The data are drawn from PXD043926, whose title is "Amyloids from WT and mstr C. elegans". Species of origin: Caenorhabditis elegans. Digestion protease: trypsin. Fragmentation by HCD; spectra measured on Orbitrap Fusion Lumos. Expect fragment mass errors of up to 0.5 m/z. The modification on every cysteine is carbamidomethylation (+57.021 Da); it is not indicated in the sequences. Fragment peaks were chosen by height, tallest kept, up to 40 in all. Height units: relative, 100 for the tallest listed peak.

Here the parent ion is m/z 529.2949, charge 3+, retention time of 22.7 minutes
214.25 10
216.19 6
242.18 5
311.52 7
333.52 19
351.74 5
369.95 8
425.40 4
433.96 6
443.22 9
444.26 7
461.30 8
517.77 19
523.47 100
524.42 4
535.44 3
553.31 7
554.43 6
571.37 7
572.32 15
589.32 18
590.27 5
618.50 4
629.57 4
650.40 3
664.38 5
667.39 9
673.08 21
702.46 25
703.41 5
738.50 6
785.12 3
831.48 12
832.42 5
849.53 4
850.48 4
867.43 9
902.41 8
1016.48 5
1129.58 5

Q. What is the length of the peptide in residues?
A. 13 amino acid residues.

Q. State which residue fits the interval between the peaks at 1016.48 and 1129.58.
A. The observed gap, 113.10, agrees with the residue mass of leucine or isoleucine (L/I), 113.08.

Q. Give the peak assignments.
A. 461.30 [y3 +QWK] | 589.32 [y4 +Q] | 702.46 [y5 +I] | 351.74 [y5++] | 831.48 [y6 +E] | 902.41 [y7 +A] | 1016.48 [y8 +N] | 1129.58 [y9 +L] | 629.57 [y10++ +K] | 673.08 [y11++ +S] | 242.18 [b2 +QI] | 571.37 [y4-H2O] | 572.32 [y4-NH3] | 553.31 [b5-NH3] | 667.39 [b6-NH3] | 738.50 [b7-NH3] | 433.96 [b8-H2O++] | 618.50 [b11-H2O++] | 214.25 [a2] | 523.47 [prec-H2O+++] | 590.27 [y4 iso1] | 703.41 [y5 iso1] | 832.42 [y6 iso1]

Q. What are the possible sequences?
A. QISKLNAEIQQWK
Est. probability: 0.99
Close rivals: none

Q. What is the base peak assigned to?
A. The peak at m/z 523.47 is assigned to prec-H2O+++, which represents the whole peptide after loss of water.

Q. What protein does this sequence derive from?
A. Myosin-3 (myo-3, P12844), residues 1373 to 1385.

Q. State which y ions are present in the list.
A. y3, y4, y5, y6, y7, y8, y9, y10 and y11.

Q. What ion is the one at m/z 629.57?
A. The m/z 629.57 peak is y10++, meaning the last 10 residues (KLNAEIQQWK), charge 2+.